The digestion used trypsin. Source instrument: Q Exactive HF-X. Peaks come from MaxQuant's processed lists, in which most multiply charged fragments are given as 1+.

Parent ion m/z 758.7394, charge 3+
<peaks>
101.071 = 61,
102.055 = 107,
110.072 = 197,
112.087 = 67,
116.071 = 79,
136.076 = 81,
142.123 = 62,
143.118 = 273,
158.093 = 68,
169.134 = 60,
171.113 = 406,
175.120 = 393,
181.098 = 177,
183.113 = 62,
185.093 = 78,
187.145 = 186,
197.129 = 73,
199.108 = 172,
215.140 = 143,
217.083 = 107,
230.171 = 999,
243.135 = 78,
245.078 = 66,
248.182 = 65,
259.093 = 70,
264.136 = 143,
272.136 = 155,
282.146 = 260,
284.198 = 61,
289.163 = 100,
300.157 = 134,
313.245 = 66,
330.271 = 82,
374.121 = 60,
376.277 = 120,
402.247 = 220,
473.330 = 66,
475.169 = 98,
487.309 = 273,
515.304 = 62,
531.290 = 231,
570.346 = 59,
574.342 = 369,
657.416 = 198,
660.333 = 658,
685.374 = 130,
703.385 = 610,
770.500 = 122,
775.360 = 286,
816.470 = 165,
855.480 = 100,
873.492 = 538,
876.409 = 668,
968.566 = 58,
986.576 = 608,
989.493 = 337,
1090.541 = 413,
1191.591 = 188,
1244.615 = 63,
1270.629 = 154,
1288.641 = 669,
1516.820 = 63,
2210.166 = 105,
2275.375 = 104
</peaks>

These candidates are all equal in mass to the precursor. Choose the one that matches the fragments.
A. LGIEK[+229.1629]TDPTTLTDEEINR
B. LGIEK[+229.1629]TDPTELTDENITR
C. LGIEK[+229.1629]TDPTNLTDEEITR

Answer A: LGIEK[+229.1629]TDPTTLTDEEINR.

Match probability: 99%
Labelled peaks:
  230.171 whole tag
  1288.641 y11
  876.409 y7
  660.333 y5
  703.385 internal EK[+229.1629]TD
  986.576 b7
  1090.541 y9
  171.113 b2
  175.120 y1
  574.342 internal K[+229.1629]TD
  989.493 y8
  775.360 y6
  487.309 internal EK[+229.1629]
  143.118 a2
  282.146 internal GIE-H2O
  531.290 y4
  402.247 y3
  657.416 internal GIEK[+229.1629]
  1191.591 y10
  187.145 internal TL-CO
  181.098 internal PT-H2O
  199.108 internal PT
  272.136 y2-NH3
  1270.629 y11-H2O
  215.140 internal TL
  300.157 internal GIE
  770.500 b5
  217.083 internal TD
  102.055 immonium E
  289.163 y2
  475.169 internal TDEE
  243.135 internal IE
  197.129 internal TL-H2O
  259.093 internal EE
  158.093 y1-NH3
  112.087 immonium R-NH3
  245.078 internal DE
  284.198 b3
  374.121 internal DEE
  968.566 b7-H2O